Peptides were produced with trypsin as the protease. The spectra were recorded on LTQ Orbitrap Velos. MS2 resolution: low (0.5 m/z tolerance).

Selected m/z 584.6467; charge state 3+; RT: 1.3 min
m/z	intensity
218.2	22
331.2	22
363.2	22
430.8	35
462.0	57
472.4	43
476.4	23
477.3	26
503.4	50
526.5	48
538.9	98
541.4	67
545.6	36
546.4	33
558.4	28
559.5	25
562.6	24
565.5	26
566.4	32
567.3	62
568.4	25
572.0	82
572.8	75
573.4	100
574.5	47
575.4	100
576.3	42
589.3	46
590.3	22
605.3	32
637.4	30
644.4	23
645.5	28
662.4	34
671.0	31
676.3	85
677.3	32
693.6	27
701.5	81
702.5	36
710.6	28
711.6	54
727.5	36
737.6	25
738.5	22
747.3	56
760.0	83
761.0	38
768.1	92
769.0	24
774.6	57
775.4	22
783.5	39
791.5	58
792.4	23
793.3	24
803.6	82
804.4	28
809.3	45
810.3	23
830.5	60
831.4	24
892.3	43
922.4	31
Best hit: VAQYLSFLEQNQIAK
ID confidence: very strong
Modified residues: none
Formula: C80H126N20O24
Mass error: -4.1 ppm
Matched intensity: 42%
Observed mass: 1750.918 Da
Fragment assignments: 218.2 (y2), 331.2 (y3), 573.4 (y5), 701.5 (y6), 830.5 (y7), 472.4 (y8++), 589.3 (y10++), 727.5 (y12++), 791.5 (y13++), 575.4 (b5), 662.4 (b6), 922.4 (b8), 462.0 (b8++), 526.5 (b9++), 711.6 (b12++), 768.1 (b13++), 803.6 (b14++), 558.4 (b5-NH3), 644.4 (b6-H2O), 574.5 (y5 M+1), 576.3 (b5 M+1), 702.5 (y6 M+1), 831.4 (y7 M+1)